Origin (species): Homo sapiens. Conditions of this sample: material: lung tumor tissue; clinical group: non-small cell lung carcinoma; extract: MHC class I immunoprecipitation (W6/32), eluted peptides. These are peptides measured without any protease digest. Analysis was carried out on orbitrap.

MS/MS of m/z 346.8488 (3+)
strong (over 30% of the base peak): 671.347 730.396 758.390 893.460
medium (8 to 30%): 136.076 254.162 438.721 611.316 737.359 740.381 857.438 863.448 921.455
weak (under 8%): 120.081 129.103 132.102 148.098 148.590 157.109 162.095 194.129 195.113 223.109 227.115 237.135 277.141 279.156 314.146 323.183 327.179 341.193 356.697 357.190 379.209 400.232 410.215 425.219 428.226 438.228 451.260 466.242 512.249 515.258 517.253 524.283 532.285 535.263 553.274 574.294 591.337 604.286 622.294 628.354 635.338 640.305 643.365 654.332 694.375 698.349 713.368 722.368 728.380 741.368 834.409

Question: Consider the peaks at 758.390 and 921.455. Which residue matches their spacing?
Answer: Taking the difference yields 163.065, in agreement with tyrosine (Y), residue mass 163.063.

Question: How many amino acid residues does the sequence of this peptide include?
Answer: Residue count: 9.

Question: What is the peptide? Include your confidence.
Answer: RPSSSRSYV
How sure: 0.99
Lower-ranked matches: none

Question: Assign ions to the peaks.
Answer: imm Y at 136.076, b(3)-H2O++ at 162.095, b(2)-NH3 at 237.135, b(2) at 254.162, b(3)-H2O at 323.183, b(6)-H2O++ at 327.179, b(3) at 341.193, a(4) at 400.232, b(4)-H2O at 410.215, b(4) at 428.226, b(5) at 515.258, y(4) at 524.283, y(5) at 611.316, b(6)-NH3 at 654.332, y(6) at 698.349, a(7) at 730.396, b(7)-H2O at 740.381, b(7)-NH3 at 741.368, b(7) at 758.390, a(8) at 893.460, b(8) at 921.455

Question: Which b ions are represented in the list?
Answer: b2, b3, b4, b5, b7 and b8.